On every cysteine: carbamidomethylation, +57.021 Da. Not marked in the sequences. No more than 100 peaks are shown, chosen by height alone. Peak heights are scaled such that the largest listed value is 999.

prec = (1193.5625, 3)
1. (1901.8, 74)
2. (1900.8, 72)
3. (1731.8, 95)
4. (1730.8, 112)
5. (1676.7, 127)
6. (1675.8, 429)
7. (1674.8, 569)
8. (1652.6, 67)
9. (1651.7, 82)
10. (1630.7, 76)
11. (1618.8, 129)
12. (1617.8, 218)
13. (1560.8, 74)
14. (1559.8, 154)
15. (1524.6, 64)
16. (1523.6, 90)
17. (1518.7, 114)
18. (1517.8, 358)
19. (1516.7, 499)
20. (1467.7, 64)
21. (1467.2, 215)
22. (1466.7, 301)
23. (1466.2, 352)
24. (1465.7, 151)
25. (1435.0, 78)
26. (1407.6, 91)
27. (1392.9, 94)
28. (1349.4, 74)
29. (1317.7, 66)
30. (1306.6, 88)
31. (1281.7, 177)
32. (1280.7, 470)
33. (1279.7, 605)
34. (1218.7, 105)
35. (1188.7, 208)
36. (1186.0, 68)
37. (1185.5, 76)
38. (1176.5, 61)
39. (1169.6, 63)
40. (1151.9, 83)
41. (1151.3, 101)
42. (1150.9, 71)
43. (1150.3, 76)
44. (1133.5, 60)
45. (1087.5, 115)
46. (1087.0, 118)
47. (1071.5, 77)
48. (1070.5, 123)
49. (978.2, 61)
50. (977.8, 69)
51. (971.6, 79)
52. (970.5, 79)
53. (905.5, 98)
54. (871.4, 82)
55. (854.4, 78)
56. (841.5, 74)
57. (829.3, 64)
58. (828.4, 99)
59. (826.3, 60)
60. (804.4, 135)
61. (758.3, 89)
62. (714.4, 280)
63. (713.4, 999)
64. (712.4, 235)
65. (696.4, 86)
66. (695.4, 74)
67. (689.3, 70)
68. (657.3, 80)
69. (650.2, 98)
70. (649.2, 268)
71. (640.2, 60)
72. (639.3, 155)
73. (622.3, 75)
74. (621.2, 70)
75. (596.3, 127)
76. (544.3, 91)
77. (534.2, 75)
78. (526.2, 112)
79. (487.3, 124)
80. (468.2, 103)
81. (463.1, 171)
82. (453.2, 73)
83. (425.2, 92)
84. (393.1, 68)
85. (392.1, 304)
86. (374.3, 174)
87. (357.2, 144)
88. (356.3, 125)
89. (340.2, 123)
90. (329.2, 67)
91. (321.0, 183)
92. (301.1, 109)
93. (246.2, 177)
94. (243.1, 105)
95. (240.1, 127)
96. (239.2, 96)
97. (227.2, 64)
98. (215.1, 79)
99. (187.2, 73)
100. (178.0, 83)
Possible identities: {"CCAAADPHECYAKVFDEFKPLVEEPQNLIK": "90%"}
Formula: C158H240N40O49S3
Monoisotopic mass: 3577.6680 Da
Explained intensity: 28%
From protein: Albumin (ALB, P02768)
Residues: 384-413
Taxon: Homo sapiens
Annotation:
- y11, 1279.7
- y11 iso1, 1280.7
- y24 2+, 1466.2
- b3, 392.1
- b6, 649.2
- y6, 712.4
- b2, 321.0
- b4, 463.1
- y3-NH3, 356.3
- y4, 487.3
- y18 2+ or y28 3+, 1087.0
- y2-NH3, 243.1
- b6 iso1, 650.2
- y12, 1407.6
- y25 2+, 1523.6
- b28-NH3 2+ or b28-H2O 2+, 1651.7
- y8, 970.5
- b19 2+, 1150.3
- b5, 534.2
- y7, 841.5
- y6-NH3, 695.4
- y3 2+, 187.2
- a6, 621.2
- b3 iso1, 393.1

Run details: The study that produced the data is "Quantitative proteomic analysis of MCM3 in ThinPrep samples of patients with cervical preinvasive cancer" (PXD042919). The sample was sourced from Homo sapiens. Sample details: material: cervical cytology cells (ThinPrep liquid-based sample); method: Orbitrap Fusion Lumos, DDA. The proteins had been digested by trypsin. Fragment m/z values are accurate only to about 0.5.